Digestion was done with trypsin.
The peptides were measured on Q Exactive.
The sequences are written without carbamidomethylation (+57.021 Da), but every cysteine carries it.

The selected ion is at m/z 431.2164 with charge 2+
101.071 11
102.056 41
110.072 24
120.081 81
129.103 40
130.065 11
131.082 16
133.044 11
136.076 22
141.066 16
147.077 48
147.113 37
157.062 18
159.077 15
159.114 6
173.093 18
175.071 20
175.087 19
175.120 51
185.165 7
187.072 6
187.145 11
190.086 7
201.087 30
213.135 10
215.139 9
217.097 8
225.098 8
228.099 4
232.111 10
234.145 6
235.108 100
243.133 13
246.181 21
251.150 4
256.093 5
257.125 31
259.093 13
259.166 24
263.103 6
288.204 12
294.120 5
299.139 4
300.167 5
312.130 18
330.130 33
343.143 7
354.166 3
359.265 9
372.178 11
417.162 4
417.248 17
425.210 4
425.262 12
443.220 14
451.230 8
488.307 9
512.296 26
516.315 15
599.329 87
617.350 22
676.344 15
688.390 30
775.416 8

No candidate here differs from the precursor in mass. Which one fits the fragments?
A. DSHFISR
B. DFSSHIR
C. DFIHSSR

Which one? B, DFSSHIR. For the b and y ions, the match counts are 1 for A, 7 for B and 5 for C.

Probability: 0.95
Fragment assignments:
175.120 y1
288.204 y2
425.262 y3
512.296 y4
599.329 y5
300.167 y5 2+
263.103 b2
235.108 a2
294.120 internal-SSH-H2O
312.130 internal-SSH
110.072 immonium H
120.081 immonium F
Likely interfering peptide: SSAEELVK [z=2] - y1 147.113, b2 175.071, y2 246.181, y3 359.265, y4 488.307, y5 617.350, y6 688.390